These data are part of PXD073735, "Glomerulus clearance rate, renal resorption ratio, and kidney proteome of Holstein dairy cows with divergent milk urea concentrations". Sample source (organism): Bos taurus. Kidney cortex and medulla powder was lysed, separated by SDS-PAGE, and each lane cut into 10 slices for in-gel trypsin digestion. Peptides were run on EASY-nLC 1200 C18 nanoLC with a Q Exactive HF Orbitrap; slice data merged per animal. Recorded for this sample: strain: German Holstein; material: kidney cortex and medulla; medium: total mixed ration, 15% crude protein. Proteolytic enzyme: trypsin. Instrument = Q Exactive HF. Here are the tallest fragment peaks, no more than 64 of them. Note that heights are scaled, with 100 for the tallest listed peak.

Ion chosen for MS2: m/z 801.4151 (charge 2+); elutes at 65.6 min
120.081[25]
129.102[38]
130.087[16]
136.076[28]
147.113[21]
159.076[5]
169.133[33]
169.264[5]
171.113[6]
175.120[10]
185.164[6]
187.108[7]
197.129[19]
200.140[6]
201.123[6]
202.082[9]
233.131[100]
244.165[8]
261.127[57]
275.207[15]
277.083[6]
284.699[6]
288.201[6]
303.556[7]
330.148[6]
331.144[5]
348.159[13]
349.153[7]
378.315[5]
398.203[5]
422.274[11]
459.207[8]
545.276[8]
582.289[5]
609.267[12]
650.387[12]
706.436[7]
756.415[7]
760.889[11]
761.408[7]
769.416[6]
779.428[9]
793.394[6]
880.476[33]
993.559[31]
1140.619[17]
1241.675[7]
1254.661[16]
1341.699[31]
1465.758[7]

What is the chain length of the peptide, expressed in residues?
Peptide length = 13 residues.

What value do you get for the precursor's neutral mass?
The m/z less the proton mass (1.00728), all multiplied by 2, is 1600.816 Da.

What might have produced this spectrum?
{"M[Oxidation]LSNFLTEDLFKK": "99%"}

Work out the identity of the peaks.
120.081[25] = imm(F)
129.102[38] = y1-H2O
130.087[16] = y1-NH3
136.076[28] = unassigned
147.113[21] = y1
159.076[5] = unassigned
169.133[33] = unassigned
169.264[5] = unassigned
171.113[6] = unassigned
175.120[10] = unassigned
185.164[6] = unassigned
187.108[7] = unassigned
197.129[19] = b2-CH4SO
200.140[6] = unassigned
201.123[6] = internal LS
202.082[9] = internal SN
233.131[100] = a2
244.165[8] = unassigned
261.127[57] = b2
275.207[15] = y2
277.083[6] = unassigned
284.699[6] = unassigned
288.201[6] = unassigned
303.556[7] = unassigned
330.148[6] = b3-H2O
331.144[5] = unassigned
348.159[13] = b3
349.153[7] = internal SNF
378.315[5] = unassigned
398.203[5] = b4-CH4SO
422.274[11] = y3
459.207[8] = internal LTED
545.276[8] = unassigned
582.289[5] = unassigned
609.267[12] = b5
650.387[12] = y5
706.436[7] = unassigned
756.415[7] = unassigned
760.889[11] = unassigned
761.408[7] = y6-H2O
769.416[6] = precursor-CH4SO^2+
779.428[9] = y6
793.394[6] = unassigned
880.476[33] = y7
993.559[31] = y8
1140.619[17] = y9
1241.675[7] = unassigned
1254.661[16] = y10
1341.699[31] = y11
1465.758[7] = unassigned

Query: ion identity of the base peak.
Ion a2 is the peak at m/z 233.131: the first 2 residues (ML), charge 1+, minus CO.

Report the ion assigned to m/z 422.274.
At m/z 422.274: y3, corresponding to the last 3 residues (FKK), charge 1+.